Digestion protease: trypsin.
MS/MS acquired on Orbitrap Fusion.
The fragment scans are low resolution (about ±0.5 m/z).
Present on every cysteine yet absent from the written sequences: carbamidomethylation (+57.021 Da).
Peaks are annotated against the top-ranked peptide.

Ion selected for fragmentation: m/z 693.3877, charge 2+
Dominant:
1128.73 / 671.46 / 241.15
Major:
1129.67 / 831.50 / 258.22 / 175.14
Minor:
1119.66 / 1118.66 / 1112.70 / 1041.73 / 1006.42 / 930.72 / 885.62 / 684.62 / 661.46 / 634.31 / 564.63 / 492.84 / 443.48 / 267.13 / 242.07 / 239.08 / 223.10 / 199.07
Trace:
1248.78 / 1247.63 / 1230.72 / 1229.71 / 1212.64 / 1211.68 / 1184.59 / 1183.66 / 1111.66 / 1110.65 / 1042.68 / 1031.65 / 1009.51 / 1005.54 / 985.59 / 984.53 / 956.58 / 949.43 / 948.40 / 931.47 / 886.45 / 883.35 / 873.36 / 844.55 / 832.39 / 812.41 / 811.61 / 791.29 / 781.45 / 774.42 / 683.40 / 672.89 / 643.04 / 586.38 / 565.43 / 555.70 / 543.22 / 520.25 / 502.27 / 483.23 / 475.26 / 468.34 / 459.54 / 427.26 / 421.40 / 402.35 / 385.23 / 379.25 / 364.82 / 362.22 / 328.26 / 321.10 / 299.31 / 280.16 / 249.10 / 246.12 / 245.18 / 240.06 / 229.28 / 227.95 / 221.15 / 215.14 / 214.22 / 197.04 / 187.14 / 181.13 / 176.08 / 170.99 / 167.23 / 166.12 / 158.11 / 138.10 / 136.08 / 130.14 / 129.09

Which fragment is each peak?
175.14: y1, 246.12: y2, 402.35: y4, 774.42: y8, 831.50: y9, 930.72: y10, 1031.65: y11, 1128.73: y12, 258.22: b2, 683.40: b7, 885.62: b9, 443.48: b9^2+, 984.53: b10, 492.84: b10^2+, 1041.73: b11, 1211.68: b13, 229.28: y2-NH3, 328.26: y3-NH3, 1110.65: y12-H2O, 241.15: b2-NH3, 1112.70: a12, 684.62: prec-H2O^2+, 832.39: y9 13C, 886.45: b9 13C, 985.59: b10 13C, 1042.68: b11 13C, 1129.67: y12 13C

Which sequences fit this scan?
1. TRPTVGAMAVGVAR (confident, 99%)

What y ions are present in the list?
y1, y2, y4, y8, y9, y10, y11 and y12.

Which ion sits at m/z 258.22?
m/z 258.22 is assigned as b2, that is, the first 2 residues (TR), charge 1+.

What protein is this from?
Acyl-CoA dehydrogenase (MSMEG_0531, A0QPV4), residues 261 to 274.